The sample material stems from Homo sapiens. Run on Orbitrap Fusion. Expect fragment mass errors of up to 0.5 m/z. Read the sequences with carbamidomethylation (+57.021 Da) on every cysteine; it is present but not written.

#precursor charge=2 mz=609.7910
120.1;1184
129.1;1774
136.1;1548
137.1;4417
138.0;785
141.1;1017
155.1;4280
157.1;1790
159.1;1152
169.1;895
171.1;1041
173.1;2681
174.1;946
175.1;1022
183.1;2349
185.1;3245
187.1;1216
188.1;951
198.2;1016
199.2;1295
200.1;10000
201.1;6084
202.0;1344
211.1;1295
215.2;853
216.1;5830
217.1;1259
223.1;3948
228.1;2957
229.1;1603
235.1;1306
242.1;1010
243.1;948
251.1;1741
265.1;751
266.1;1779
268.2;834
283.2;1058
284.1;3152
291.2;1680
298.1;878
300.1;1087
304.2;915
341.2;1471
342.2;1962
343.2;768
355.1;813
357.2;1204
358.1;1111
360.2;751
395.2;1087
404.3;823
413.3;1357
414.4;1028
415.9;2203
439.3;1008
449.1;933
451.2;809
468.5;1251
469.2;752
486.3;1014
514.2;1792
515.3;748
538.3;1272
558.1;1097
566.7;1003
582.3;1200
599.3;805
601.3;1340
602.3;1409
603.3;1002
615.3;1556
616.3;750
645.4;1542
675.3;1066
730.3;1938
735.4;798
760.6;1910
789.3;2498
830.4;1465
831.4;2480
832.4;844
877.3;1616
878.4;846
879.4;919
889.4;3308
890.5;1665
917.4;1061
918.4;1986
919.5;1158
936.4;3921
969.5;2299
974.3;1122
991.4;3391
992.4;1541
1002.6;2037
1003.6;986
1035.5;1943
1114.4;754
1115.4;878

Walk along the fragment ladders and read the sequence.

With a charge of 2+, the precursor at m/z 609.7910 amounts to 1217.567 Da as a neutral molecule.

The y series is read from the C-terminus and starts from water plus a proton (19.018):
y? 155.1: +136.1 = a gap (residues unknown)
y? 284.1: +129.0 = E
y? 413.3: +129.2 = E
y? 514.2: +100.9 = T
y? 615.3: +101.1 = T
y? 730.3: +115.0 = D
y? 877.3: +147.0 = F
y? 991.4: +114.1 = N
Between the last y ion and the whole peptide (MH+): 227.2 = maybe A + R, or K/Q + V, or L/I + N; order not shown

b ions: N-terminus first, starting mass one proton (1.007):
b2 228.1: +227.1 = maybe A + R, or K/Q + V, or L/I + N; order not shown
b3 342.2: +114.1 = N

Partial sequence: [227.1 Da]NFDTTEE[136.1 Da].

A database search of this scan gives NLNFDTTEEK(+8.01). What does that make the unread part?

- NL: calculated 227.127, observed 227.1
- K(+8.01): calculated 136.109, observed 136.1
Its calculated mass is 1217.566 Da, and the precursor gives 1217.567.

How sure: firm
Ion assignments:
a2	200.1
y1-H2O	137.1
y1	155.1
y8	991.4
y2	284.1
b2	228.1
b7-NH3	789.3
b8-NH3	918.4
b3	342.2
y6	730.3
y4	514.2
y7	877.3
y5	615.3
y8 M+1	992.4
y3	413.3
b2-NH3	211.1
imm(F)	120.1
b8-NH3 M+1	919.5
y3-H2O	395.2
b8-H2O	917.4
y7 2+	439.3
y7 M+1	878.4
y5 M+1	616.3
y4 M+1	515.3